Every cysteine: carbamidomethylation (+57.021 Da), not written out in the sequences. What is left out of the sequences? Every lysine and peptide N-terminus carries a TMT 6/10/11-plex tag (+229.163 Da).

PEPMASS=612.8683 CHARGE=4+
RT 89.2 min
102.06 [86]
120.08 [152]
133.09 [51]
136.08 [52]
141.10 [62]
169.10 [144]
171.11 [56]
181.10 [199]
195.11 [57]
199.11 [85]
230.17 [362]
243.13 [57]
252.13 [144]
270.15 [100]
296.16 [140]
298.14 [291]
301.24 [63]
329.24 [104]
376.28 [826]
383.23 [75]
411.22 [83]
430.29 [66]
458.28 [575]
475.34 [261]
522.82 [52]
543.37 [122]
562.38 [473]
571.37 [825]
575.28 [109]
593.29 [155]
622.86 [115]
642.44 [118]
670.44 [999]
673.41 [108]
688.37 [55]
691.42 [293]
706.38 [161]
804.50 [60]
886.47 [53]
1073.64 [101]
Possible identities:
1. VELVPPTPAEIPTAIQ[Deamidated]SVK: 99%
PTMs: deamidation on Q16
Chemical formula: C107[13C]8H192N22[15N]2O33
Calculated mass: 2447.4293 Da
Precursor mass error: +6.0 ppm
Bond coverage: 10 of 18
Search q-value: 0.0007
From protein: ATP synthase F(0) complex subunit g, mitochondrial (Atp5mg, Q9CPQ8)
Peak assignments:
102.06 immonium E
141.10 internal-PA-28
169.10 internal-PA
171.11 internal-PT-28
181.10 internal-PT-18
195.11 internal-PP
199.11 internal-PT
230.17 tag ion
243.13 internal-EL
252.13 internal-TPA-18
270.15 internal-TPA
296.16 internal-PPT
298.14 internal-PAE
301.24 a1
329.24 b1
376.28 y1
383.23 internal-IPTA
411.22 internal-PAEI
430.29 a2
458.28 b2
475.34 y2
543.37 a3
562.38 y3
571.37 b3
593.29 internal-PPTPAE
642.44 a4
670.44 b4
673.41 y4-18
691.42 y4
804.50 y5
1073.64 y8

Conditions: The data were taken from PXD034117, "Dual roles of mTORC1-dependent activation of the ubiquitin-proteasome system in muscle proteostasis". This one is from Mus musculus. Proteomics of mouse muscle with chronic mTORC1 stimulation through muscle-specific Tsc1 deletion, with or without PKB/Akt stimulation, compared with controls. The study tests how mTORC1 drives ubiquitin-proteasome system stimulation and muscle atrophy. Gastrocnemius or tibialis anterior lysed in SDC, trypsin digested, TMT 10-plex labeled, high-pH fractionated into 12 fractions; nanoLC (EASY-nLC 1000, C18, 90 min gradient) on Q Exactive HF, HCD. Recorded for this sample: material: skeletal muscle. Enzyme used for proteolysis: trypsin. Tandem mass spectra were obtained on Q Exactive HF.